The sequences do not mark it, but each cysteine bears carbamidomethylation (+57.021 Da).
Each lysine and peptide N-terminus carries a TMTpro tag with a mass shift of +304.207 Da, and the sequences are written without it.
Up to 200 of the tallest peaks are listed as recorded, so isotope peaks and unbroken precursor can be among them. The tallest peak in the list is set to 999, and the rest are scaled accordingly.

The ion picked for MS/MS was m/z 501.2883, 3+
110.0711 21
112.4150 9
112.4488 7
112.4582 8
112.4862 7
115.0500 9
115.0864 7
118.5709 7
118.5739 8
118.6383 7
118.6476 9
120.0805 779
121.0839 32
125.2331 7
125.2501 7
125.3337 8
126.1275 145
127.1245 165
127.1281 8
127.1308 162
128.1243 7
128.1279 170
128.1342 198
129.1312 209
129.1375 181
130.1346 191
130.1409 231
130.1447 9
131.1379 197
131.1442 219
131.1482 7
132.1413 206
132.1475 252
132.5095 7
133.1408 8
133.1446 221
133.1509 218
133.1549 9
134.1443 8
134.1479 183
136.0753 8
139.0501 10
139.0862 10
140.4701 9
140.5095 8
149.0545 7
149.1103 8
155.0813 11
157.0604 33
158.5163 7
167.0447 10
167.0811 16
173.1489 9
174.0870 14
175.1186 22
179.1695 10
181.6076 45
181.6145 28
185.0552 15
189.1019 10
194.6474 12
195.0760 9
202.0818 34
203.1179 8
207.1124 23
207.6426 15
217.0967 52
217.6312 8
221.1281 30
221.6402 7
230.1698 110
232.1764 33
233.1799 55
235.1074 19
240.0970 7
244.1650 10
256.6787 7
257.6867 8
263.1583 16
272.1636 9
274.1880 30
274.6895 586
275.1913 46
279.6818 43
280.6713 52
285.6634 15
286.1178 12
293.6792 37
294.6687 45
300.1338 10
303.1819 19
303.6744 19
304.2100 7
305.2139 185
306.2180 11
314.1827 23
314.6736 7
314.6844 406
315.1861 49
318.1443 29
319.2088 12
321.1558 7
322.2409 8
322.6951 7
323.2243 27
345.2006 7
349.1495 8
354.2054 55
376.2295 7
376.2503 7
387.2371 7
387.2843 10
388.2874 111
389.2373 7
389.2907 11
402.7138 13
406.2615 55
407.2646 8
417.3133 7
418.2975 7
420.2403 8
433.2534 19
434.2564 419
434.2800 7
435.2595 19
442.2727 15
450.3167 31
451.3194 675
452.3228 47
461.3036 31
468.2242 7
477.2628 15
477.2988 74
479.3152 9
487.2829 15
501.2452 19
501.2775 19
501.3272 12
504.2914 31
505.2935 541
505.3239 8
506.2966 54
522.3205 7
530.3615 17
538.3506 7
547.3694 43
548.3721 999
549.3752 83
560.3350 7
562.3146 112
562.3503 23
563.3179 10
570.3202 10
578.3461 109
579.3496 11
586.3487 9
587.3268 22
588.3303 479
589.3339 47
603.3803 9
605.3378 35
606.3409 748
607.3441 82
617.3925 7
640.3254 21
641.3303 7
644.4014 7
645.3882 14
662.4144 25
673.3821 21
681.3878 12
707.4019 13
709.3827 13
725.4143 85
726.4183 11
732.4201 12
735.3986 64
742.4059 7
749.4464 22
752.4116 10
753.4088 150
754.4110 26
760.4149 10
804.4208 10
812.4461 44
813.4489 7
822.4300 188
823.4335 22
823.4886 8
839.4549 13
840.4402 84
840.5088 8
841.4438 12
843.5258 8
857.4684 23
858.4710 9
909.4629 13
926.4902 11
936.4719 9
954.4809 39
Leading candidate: EATFSNPK
Posterior probability: 99%
Lower-ranked matches: none
Modifications: only the fixed ones | Theoretical neutral mass: 1500.8433 Da | Precursor error: -0.2 ppm | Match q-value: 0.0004 | Source protein: Cold shock domain-containing protein E1 (CSDE1, O75534) | Taxon: Homo sapiens | Order taken from the database: none
Peak annotations:
y1	451.3194
y2	548.3721
y2++	274.6895
y3	662.4144
y4	749.4464
b1	434.2564
b2	505.2935
b3	606.3409
b4	753.4088
b5	840.4402
b6	954.4809
y2-H2O	530.3615
y3-H2O	644.4014
y3-NH3	645.3882
y4-NH3	732.4201
b2-H2O	487.2829
b3-H2O	588.3303
b4-H2O	735.3986
b5-H2O	822.4300
b6-H2O	936.4719
a1	406.2615
a2	477.2988
a3	578.3461
a4	725.4143
a5	812.4461
a6	926.4902
SN-CO internal	174.0870
SN internal	202.0818
FS-CO internal	207.1124
FS-H2O internal	217.0967
FS internal	235.1074
FSN internal	349.1495
Imm-F	120.0805
cleaved tag	305.2139
reporter ion	126.1275
reporter ion	127.1245
reporter ion	127.1281
reporter ion	127.1308
reporter ion	128.1243
reporter ion	128.1279
reporter ion	128.1342
reporter ion	129.1312
reporter ion	129.1375
reporter ion	130.1346
reporter ion	130.1409
reporter ion	130.1447
reporter ion	131.1379
reporter ion	131.1442
reporter ion	131.1482
reporter ion	132.1413
reporter ion	132.1475
reporter ion	133.1408
reporter ion	133.1446
reporter ion	133.1509
reporter ion	133.1549
reporter ion	134.1443
reporter ion	134.1479
Imm-F M+1	121.0839
y2++ M+1	275.1913
cleaved tag M+1	306.2180
a1 M+1	407.2646
b1 M+1	435.2595
y1 M+1	452.3228
b2 M+1	506.2966
y2 M+1	549.3752
a3 M+1	579.3496
b3-H2O M+1	589.3339
b3 M+1	607.3441
a4 M+1	726.4183
b4 M+1	754.4110
a5 M+1	813.4489
b5-H2O M+1	823.4335
b5 M+1	841.4438

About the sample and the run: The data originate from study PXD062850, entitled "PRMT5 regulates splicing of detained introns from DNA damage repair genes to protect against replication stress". The sample was taken from Homo sapiens. Experimental condition: material: Merkel cell carcinoma cells. Digestion enzyme: trypsin. For these measurements the instrument was Orbitrap Eclipse and fragmentation was done by HCD.